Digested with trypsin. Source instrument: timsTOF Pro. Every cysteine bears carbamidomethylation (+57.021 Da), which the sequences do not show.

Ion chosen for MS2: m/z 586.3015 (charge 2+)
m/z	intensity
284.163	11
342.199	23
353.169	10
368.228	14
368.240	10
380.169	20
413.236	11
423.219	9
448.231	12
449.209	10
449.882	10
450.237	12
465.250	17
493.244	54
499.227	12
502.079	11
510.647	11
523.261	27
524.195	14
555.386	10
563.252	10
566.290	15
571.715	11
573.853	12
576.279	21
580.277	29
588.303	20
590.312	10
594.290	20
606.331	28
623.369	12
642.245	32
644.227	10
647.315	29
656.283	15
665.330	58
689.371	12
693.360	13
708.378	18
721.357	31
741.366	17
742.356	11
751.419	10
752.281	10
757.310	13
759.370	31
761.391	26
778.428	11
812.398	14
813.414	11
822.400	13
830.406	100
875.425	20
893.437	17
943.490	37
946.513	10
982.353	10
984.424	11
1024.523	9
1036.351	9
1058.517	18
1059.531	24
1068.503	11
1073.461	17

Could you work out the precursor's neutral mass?
1170.588 Da, where the mass equals 2 times (m/z − 1.00728).

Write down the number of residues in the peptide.
Its length is 11 residues.

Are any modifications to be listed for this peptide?
Nope.

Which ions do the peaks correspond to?
588.303  y5
759.370  y7
830.406  y8
943.490  y9
1058.517  y10
342.199  b3
413.236  b4
721.357  b7
741.366  y7-18
812.398  y8-18
566.290  b6-18
693.360  a7

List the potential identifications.
LDLAGNHLTAF
Chance of being right: 99%

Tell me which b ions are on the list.
b3, b4 and b7.

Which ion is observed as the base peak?
The annotation at m/z 830.406 is y8, which stands for the last 8 residues (AGNHLTAF), charge 1+.

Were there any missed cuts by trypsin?
There are none.

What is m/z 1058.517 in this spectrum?
Peak m/z 1058.517 -> y10: the last 10 residues (DLAGNHLTAF), charge 1+.